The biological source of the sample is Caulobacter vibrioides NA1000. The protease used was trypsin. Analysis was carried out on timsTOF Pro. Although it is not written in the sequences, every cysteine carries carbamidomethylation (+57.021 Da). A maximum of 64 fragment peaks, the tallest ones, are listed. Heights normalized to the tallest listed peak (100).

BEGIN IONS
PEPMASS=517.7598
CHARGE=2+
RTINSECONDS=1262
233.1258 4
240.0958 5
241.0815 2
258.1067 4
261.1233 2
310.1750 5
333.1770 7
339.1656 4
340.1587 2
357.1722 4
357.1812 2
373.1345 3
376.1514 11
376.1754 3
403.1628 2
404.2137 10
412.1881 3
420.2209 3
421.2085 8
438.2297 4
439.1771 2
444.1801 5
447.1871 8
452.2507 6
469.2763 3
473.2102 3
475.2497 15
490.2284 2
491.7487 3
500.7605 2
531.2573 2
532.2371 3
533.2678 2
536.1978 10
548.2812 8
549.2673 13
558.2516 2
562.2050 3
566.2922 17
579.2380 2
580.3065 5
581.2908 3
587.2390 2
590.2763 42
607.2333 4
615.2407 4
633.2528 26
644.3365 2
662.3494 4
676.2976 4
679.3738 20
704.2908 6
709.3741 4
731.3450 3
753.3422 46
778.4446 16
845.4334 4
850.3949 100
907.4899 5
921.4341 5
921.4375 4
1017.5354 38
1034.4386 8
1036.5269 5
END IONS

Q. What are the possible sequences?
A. IAPYDAADAK - confident, 99%

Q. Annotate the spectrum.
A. [(258.1067, "int DAA"), (261.1233, "int PY"), (333.1770, "y3"), (373.1345, "int DAAD"), (376.1514, "int PYD"), (404.2137, "y4"), (447.1871, "int APYD"), (475.2497, "y5"), (590.2763, "y6"), (633.2528, "int PYDAAD"), (753.3422, "y7"), (850.3949, "y8"), (921.4341, "y9")]

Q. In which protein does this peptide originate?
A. Pyruvate dehydrogenase E1 component subunit beta (CCNA_01800, A0A0H3C950), residues 270 to 279.

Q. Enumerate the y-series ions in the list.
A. y3, y4, y5, y6, y7, y8 and y9.